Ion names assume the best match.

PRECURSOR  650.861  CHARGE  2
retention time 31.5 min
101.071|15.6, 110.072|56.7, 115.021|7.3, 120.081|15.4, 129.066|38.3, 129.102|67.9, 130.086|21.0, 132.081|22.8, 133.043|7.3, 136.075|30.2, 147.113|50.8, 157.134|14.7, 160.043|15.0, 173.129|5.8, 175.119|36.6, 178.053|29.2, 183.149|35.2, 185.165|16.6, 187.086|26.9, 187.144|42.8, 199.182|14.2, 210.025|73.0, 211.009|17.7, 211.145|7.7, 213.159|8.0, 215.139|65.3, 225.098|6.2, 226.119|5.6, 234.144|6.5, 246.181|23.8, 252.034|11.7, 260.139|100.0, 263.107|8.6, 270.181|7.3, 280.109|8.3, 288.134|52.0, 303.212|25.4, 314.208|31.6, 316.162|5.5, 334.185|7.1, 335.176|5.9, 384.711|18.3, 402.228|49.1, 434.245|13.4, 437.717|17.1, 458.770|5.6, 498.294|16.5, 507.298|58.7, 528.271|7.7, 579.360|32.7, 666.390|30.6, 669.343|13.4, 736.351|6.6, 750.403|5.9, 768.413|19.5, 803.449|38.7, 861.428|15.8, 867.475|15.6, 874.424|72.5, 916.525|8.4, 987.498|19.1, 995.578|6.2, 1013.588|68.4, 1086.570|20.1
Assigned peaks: 147.11 [y1] | 246.18 [y2] | 579.36 [y5] | 666.39 [y6] | 803.45 [y7] | 402.23 [y7(2+)] | 916.53 [y8] | 458.77 [y8(2+)] | 1013.59 [y9] | 507.30 [y9(2+)] | 288.13 [b2] | 528.27 [b9(2+)] | 129.10 [y1-H2O] | 130.09 [y1-NH3] | 995.58 [y9-H2O] | 498.29 [y9-H2O(2+)] | 260.14 [a2] | 334.19 [internal PHV] | 669.34 [internal PLHSPH] | 110.07 [imm(H)]
First choice: TWPLHSPHVVK (prob. 99%)
Theoretical neutral mass: 1299.7088 Da
Matched intensity: 45%
Cleavages seen: 7 of 10
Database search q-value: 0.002

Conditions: Experimental condition: organism: human gut metagenome; material: feces; clinical group: healthy; extract: protein fraction from sequential DNA/RNA/protein extraction, in-gel tryptic digest. Proteins were subjected to digestion with trypsin. Analysis was carried out on Q Exactive HF.